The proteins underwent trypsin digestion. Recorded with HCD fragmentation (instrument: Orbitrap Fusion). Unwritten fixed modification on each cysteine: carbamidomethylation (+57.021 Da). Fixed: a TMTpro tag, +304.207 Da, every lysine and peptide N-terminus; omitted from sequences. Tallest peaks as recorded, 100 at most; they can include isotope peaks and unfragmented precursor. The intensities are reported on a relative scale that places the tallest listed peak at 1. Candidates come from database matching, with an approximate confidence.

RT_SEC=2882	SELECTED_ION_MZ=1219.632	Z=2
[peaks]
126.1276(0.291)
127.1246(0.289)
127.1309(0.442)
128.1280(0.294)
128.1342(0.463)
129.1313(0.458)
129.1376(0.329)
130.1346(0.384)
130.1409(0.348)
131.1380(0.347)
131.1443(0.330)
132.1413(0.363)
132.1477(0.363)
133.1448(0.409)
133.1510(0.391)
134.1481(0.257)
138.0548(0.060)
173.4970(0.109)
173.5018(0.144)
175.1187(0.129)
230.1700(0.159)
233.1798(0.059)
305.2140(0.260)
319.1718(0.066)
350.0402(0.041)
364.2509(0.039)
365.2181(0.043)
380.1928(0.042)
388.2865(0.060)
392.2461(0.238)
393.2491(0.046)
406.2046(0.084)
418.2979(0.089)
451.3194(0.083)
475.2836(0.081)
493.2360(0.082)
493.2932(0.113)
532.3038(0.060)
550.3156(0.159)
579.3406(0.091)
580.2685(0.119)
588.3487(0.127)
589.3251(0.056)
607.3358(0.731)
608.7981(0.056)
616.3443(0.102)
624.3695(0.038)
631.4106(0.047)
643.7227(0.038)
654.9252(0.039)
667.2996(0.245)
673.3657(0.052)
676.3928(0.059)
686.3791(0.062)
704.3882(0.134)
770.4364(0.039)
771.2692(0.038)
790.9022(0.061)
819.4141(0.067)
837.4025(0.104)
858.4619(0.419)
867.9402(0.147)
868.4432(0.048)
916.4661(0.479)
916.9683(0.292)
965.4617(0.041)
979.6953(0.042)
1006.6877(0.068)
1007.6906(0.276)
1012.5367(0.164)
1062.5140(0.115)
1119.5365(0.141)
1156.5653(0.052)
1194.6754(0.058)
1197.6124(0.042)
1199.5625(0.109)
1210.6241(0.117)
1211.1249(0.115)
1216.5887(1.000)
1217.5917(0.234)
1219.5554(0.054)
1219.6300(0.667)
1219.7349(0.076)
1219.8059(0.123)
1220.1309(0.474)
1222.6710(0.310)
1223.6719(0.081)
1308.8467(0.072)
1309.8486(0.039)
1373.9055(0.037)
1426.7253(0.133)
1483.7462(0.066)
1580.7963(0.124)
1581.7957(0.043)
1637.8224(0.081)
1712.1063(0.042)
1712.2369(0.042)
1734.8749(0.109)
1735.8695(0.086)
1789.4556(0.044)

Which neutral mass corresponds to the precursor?
In daltons, 2437.249, from (m/z − 1.00728) × 2.

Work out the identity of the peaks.
175.1187 y(1) | 319.1718 y(3) | 406.2046 y(4) | 493.2360 y(5) | 580.2685 y(6) | 667.2996 y(7) | 837.4025 y(9) | 965.4617 y(10) | 1062.5140 y(11) | 1119.5365 y(12) | 1216.5887 y(13) | 608.7981 y(13) 2+ | 1426.7253 y(15) | 1483.7462 y(16) | 1580.7963 y(17) | 790.9022 y(17) 2+ | 1637.8224 y(18) | 819.4141 y(18) 2+ | 1734.8749 y(19) | 867.9402 y(19) 2+ | 916.4661 y(20) 2+ | 392.2461 b(1) | 493.2932 b(2) | 550.3156 b(3) | 607.3358 b(4) | 704.3882 b(5) | 858.4619 b(7) | 1012.5367 b(9) | 1222.6710 b(11) | 1199.5625 y(13)-NH3 | 475.2836 b(2)-H2O | 532.3038 b(3)-H2O | 589.3251 b(4)-H2O | 686.3791 b(5)-H2O | 364.2509 a(1) | 579.3406 a(4) | 676.3928 a(5) | 1194.6754 a(11) | 1210.6241 precursor-H2O 2+ | 1219.6300 precursor 2+ | 365.2181 int(PGPL) | 380.1928 int(PGPQ) | 305.2140 cleaved tag | 126.1276 tag reporter | 127.1246 tag reporter | 127.1309 tag reporter | 128.1280 tag reporter | 128.1342 tag reporter | 129.1313 tag reporter | 129.1376 tag reporter | 130.1346 tag reporter | 130.1409 tag reporter | 131.1380 tag reporter | 131.1443 tag reporter | 132.1413 tag reporter | 132.1477 tag reporter | 133.1448 tag reporter | 133.1510 tag reporter | 134.1481 tag reporter | 393.2491 b(1) iso1 | 868.4432 y(19) 2+ iso1 | 916.9683 y(20) 2+ iso1 | 1211.1249 precursor-H2O 2+ iso1 | 1217.5917 y(13) iso1 | 1220.1309 precursor 2+ iso1 | 1223.6719 b(11) iso1 | 1581.7957 y(17) iso1 | 1735.8695 y(19) iso1

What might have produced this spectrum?
- STGGPPGPGPLPGPQGLSSSSGSR (prob. 0.99)

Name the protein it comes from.
Arf-GAP with GTPase, ANK repeat and PH domain-containing protein 2 (Agap2, Q8CGU4), residues 349 to 372.

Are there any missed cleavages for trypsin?
None.

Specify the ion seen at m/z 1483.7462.
The ion at m/z 1483.7462 is y(16), corresponding to the last 16 residues (GPLPGPQGLSSSSGSR), charge 1+.

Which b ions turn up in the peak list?
b1, b2, b3, b4, b5, b7, b9 and b11.